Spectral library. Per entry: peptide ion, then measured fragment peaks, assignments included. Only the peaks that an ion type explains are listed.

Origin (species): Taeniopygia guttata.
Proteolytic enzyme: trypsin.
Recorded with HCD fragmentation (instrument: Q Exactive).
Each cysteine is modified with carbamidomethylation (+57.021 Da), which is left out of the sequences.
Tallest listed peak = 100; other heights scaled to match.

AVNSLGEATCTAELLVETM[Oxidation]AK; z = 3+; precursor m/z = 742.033
171.113 ... 79% "b2"; 173.092 ... 13% "int(AT)"; 185.165 ... 23% "int(LV-CO)"
186.124 ... 11% "int(VN-CO)"; 187.071 ... 19% "int(GE)"; 199.180 ... 26% "int(LL-CO)"
201.087 ... 21% "int(EA)"; 201.122 ... 22% "y2-NH3"; 202.083 ... 12% "int(NS)"
213.159 ... 13% "int(LV)"; 214.119 ... 28% "int(VN)"; 218.150 ... 18% "y2"
227.175 ... 22% "int(LL)"; 229.117 ... 21% "int(VE)"; 258.145 ... 11% "int(SLG)"
285.156 ... 20% "b3"; 300.155 ... 12% "int(LGE)"; 354.179 ... 21% "b4-H2O"
365.185 ... 15% "y3"; 372.188 ... 17% "b4"; 402.235 ... 15% "y4-CH4SO"
457.277 ... 14% "a5"; 466.231 ... 45% "y4"; 467.260 ... 21% "b5-H2O"
485.268 ... 17% "b5"; 531.279 ... 24% "y5-CH4SO"; 577.268 ... 11% "y5-H2O"
595.276 ... 61% "y5"; 630.345 ... 42% "y6-CH4SO"; 671.334 ... 13% "b7"
694.344 ... 100% "y6"; 807.428 ... 62% "y7"; 856.511 ... 11% "y8-CH4SO"
920.509 ... 29% "y8"; 1049.556 ... 19% "y9"; 1221.639 ... 12% "y11"
1304.568 ... 17% "b13"
Chance of being right: 99%